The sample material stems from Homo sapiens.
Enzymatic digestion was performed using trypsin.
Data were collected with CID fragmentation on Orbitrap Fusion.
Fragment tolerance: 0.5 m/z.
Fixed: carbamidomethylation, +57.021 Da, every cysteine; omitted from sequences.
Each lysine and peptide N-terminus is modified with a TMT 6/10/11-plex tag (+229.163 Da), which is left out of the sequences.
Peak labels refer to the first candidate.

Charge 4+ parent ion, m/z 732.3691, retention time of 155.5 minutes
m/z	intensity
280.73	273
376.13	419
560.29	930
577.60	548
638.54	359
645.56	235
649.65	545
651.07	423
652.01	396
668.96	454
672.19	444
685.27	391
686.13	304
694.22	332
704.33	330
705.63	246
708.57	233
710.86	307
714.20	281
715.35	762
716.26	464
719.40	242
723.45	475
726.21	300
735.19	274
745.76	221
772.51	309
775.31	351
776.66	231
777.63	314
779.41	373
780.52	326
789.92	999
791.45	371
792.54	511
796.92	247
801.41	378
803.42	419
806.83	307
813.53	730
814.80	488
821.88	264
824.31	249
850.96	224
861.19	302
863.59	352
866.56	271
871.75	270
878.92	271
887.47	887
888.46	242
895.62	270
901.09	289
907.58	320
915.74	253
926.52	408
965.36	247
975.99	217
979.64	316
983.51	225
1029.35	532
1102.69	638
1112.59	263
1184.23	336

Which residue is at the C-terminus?
Lysine, written K.

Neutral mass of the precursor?
A neutral mass of 2925.447 Da follows from (m/z − 1.00728) × 4.

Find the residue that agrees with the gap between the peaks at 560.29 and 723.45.
Spacing 163.16 -> tyrosine (Y), residue mass 163.06.

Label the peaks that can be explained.
280.73 [y3 2+], 376.13 [y1], 560.29 [y3], 651.07 [y10 2+], 672.19 [b3], 715.35 [y11 2+], 723.45 [y4], 779.41 [y12 2+], 813.53 [b11 2+], 814.80 [y13 2+], 915.74 [b13 2+], 965.36 [b6-H2O], 979.64 [b15 2+], 983.51 [b6], 1029.35 [b16 2+], 1102.69 [b17 2+], 1112.59 [b7], 1184.23 [b18 2+]

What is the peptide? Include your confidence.
QWQPDVEWAQQFGGAVM(+15.99)YPSK [0.99]

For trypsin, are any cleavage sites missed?
Missed sites: 0.

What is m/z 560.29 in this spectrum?
The ion at m/z 560.29 is y3, corresponding to the last 3 residues (PSK), charge 1+.

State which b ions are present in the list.
b3, b6, b7, b11, b13, b15, b16, b17 and b18.